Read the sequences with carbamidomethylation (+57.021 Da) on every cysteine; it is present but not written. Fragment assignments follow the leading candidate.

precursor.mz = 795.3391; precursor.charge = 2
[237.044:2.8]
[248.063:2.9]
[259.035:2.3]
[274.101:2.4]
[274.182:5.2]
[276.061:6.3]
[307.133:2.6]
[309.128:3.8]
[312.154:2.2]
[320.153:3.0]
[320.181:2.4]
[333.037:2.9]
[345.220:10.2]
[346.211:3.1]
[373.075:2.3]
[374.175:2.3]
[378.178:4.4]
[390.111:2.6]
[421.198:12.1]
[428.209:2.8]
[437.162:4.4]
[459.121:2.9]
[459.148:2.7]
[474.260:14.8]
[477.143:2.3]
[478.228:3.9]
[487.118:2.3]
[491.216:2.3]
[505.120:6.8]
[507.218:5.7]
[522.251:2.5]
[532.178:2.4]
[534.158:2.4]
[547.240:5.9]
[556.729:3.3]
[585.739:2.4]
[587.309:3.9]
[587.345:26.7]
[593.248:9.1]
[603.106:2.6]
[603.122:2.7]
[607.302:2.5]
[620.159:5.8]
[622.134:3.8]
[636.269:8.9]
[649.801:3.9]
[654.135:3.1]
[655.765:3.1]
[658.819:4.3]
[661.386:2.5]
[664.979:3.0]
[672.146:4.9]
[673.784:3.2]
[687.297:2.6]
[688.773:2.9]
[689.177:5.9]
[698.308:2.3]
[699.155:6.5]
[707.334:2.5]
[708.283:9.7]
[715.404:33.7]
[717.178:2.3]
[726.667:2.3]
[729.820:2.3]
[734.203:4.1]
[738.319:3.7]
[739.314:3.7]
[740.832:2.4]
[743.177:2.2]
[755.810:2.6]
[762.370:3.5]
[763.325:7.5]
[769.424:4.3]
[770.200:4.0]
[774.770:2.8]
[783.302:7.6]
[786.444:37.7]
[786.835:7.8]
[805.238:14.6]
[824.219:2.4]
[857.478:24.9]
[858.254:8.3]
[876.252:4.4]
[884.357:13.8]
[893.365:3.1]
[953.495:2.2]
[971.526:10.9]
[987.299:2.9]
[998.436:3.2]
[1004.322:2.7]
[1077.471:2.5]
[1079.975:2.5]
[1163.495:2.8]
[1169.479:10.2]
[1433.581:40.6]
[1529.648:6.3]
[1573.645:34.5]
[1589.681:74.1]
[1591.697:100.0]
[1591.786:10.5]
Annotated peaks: 378.18: y3+; 507.22: y4+; 636.27: y5+; 783.30: y6+; 884.36: y7+; 556.73: y9++; 1169.48: y10+; 1433.58: y12+; 478.23: b5+; 593.25: b6+; 708.28: y12-H2O++; 786.84: precursor-NH3++; 1589.68: precursor+
Candidate: GVYTGDITM[Oxidation]EEACK
Confidence in the match: 99%
Alternative assignments: none found
Modifications: oxidation on M9
Chemical formula: C65H104N16O26S2
Theoretical neutral mass: 1588.6749 Da
Explained intensity: 25%
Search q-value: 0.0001
Precursor neutral mass: 1588.664 Da
Stretches of unproven order: G1-V2, Y3-T4, A12-K14

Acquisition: The proteins underwent trypsin digestion.